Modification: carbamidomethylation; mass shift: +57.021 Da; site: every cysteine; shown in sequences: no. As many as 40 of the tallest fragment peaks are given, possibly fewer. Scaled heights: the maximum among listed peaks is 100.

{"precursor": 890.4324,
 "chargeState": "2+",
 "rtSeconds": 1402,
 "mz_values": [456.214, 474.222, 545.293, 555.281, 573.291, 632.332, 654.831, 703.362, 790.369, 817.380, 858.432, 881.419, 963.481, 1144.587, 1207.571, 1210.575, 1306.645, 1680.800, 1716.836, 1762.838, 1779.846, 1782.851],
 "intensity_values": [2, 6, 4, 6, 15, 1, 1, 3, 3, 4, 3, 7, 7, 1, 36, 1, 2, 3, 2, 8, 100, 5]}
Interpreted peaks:
- 632.332: y5+
- 703.362: y6+
- 963.481: y8+
- 1207.571: y10+
- 1306.645: y11+
- 790.369: y14++
- 1680.800: y15+
- 474.222: b5+
- 573.291: b6+
- 817.380: b8+
- 456.214: b5-H2O+
- 555.281: b6-H2O+
- 545.293: a6+
- 858.432: prec-CH4SO++
- 881.419: prec-H2O++
- 1779.846: prec+
Sequences that fit:
* VTGTDVPM[+15.9949]PYAENLEK - 0.90
Mods: oxidation on M8 | Precursor mass error: +5.9 ppm | Cleavages seen: 7 of 15 | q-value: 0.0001 | Precursor neutral mass: 1778.850 Da | Residues the ladder does not order: G3-D5, P7-M8, P9-Y10, E12-K16

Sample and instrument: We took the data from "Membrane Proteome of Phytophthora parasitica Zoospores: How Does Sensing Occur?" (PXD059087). Sampled organism(s): Phytophthora nicotianae. Conditions of this sample: material: zoospore flagella membrane fraction; time: zoospore stage; medium: V8 liquid medium, then 2% water agar for 7 days, zoospores released in water; extract: membrane-enriched (Mem-PER), SDS-PAGE gel band in-gel tryptic digest. Proteolysis was carried out with trypsin. Mass spectrometer used: timsTOF Pro.